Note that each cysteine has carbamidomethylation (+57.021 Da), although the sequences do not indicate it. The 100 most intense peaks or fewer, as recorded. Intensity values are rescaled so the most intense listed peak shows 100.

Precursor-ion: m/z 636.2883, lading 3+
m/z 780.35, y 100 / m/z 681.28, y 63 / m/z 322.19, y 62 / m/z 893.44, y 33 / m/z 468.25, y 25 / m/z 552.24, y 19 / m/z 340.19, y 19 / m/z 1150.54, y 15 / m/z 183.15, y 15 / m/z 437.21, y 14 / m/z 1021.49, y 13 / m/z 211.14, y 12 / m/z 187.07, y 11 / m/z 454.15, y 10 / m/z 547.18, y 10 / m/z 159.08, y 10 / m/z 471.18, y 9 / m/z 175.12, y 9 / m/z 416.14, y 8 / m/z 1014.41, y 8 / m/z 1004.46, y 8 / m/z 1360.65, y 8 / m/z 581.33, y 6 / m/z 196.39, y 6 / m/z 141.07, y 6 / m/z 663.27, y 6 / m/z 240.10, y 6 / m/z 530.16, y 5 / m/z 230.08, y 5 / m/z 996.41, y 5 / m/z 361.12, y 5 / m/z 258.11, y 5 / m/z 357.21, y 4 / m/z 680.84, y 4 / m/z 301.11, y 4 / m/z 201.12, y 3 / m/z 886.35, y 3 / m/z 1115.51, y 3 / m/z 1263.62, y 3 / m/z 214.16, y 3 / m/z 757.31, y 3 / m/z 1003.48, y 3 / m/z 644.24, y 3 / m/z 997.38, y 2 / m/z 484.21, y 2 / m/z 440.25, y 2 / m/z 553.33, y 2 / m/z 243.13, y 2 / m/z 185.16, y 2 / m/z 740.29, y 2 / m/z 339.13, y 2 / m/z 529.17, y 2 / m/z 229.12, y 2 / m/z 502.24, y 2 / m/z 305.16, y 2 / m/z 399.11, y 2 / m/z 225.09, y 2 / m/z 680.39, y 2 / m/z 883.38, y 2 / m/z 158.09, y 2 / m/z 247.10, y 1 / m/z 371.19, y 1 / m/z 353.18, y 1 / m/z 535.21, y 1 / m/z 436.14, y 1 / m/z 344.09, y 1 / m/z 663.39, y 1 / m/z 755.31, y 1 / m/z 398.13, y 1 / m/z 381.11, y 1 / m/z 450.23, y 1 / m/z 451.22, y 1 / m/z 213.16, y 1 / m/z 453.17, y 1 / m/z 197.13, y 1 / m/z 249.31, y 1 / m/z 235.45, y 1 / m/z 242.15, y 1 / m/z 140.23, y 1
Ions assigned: y1 +R (175.12), y2 +F (322.19), y3 +D (437.21), y4 +D (552.24), y5 +E (681.28), y6 +V (780.35), y7 +I (893.44), y8 +Q (1021.49), y9 +E (1150.54), y10 +L (1263.62), y11^2 +P (680.84), b2 +GE (187.07), b3 +N (301.11), b4 +D (416.14), b5 +M (547.18), b7 +PL (757.31), b8 +E (886.35), b9 +Q (1014.41), y1-NH3 (158.09), y2-NH3 (305.16), y4-NH3 (535.21), y5-H2O (663.27), y8-H2O (1003.48), y8-NH3 (1004.46), y8-H2O^2 (502.24), b4-H2O (398.13), b4-NH3 (399.11), b5-H2O (529.17), b5-NH3 (530.16), b7-NH3 (740.29), b9-H2O (996.41), b9-NH3 (997.38), a2 (159.08), internal PL-CO (183.15), internal VE-CO (201.12), internal PL (211.14), internal QI-CO (214.16), internal VE (229.12), internal ND (230.08), internal EQ-H2O (240.10), internal QI (242.15), internal LE (243.13), internal EQ (258.11), internal PLE (340.19), internal LEQ-H2O (353.18), internal NDM (361.12), internal LEQ (371.19), internal PLEQ (468.25), internal PLEQI (581.33), internal PLEQIV (680.39)
Sequence: GENDMPLEQIVEDDFR (very strong)
Elemental formula: C80H123N21O31S | Theoretical neutral mass: 1905.8415 Da | Intensity explained: 88% | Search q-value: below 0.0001 | Neutral mass: 1905.843 Da | Residues the ladder does not order: G1-E2

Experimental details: The sample analysed here came from Sordaria macrospora. Recorded for this sample: strain: R19027 (wild type); genotype: wild type; genome: PRJNA391581; material: mycelium; time: 7 days; medium: BMM liquid medium; method: trypsin digestion, pH 8. The enzyme used for digestion was trypsin.